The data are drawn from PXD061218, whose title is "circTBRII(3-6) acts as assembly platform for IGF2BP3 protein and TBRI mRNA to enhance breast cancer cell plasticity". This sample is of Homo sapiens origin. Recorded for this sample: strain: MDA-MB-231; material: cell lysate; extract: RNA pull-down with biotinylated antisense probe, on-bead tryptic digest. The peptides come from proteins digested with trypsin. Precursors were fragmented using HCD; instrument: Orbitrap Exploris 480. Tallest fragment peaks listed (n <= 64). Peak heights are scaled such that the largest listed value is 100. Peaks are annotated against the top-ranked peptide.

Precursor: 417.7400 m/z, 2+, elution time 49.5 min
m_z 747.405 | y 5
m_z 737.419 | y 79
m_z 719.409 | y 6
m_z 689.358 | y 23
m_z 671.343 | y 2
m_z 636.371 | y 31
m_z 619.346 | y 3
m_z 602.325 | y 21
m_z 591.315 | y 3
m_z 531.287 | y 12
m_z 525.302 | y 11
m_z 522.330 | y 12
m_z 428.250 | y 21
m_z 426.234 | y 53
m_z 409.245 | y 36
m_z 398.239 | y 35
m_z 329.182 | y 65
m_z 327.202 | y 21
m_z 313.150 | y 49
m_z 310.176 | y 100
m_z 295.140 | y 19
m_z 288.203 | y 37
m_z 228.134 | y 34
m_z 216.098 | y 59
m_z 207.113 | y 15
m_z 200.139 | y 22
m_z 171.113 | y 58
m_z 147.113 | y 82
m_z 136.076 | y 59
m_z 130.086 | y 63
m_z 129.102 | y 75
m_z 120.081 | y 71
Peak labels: 129.102 = y1-H2O+, 130.086 = y1-NH3+, 136.076 = imm. Y, 147.113 = y1+, 171.113 = a2+, 200.139 = NI-CO internal, 216.098 = TN internal, 228.134 = NI internal, 295.140 = b3-H2O+, 310.176 = y2+, 313.150 = b3+, 327.202 = NIV internal, 329.182 = TNI internal, 398.239 = a4+, 409.245 = y3+, 426.234 = b4+, 428.250 = TNIV internal, 522.330 = y4+, 525.302 = b5+, 619.346 = y5-NH3+, 636.371 = y5+, 671.343 = b6-NH3+, 719.409 = y6-H2O+, 737.419 = y6+
Peptide call: PTNIVYK
Confidence in the match: 0.99
Modifications: none
Formula: C39H63N9O11
Error: +0.9 ppm
Explained intensity: 84%
From protein: Replication protein A 32 kDa subunit (RPA2, P15927)
Position in protein: 87-93
Protein's organism: Homo sapiens
Peptide ends: one end was not made by the enzyme
Stretches of unproven order: none